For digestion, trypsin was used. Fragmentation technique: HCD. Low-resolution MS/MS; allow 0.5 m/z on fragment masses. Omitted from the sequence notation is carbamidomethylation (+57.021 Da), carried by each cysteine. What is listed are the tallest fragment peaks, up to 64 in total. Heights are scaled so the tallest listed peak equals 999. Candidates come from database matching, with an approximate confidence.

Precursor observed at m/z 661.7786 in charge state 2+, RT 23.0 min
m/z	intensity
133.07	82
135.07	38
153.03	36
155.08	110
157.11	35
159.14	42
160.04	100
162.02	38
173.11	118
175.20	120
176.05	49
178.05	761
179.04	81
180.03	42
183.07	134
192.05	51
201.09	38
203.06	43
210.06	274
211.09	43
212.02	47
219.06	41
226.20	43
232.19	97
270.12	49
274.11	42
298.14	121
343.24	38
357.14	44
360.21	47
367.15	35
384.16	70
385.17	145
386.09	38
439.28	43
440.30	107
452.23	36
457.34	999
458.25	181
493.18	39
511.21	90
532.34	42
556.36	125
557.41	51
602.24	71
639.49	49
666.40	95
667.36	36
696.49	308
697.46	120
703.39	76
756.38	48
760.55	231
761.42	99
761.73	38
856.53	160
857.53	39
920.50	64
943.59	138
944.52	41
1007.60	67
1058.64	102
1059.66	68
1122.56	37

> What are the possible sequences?
1) AEDSCGM(+15.99)VPQGR, probability 98%

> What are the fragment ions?
457.34,y4
760.55,y7
458.25,y4 13C
385.17,b4-H2O
183.07,b2-H2O
556.36,y5
298.14,b3-H2O
175.20,y1
173.11,a2
440.30,y4-NH3
761.42,y7 13C
232.19,y2
703.39,y6
602.24,b6-H2O
1007.60,y9
920.50,y8
557.41,y5 13C
360.21,y3
439.28,y4-H2O
201.09,b2
386.09,b4-H2O 13C
343.24,y3-NH3
1122.56,y10
157.11,y1-H2O

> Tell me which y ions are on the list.
y1, y2, y3, y4, y5, y6, y7, y8, y9 and y10.

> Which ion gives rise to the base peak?
The peak at m/z 457.34 comes from y4, that is, the last 4 residues (PQGR), charge 1+.

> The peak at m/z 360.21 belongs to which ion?
Peak m/z 360.21 -> y3: the last 3 residues (QGR), charge 1+.

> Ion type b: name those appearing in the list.
b2.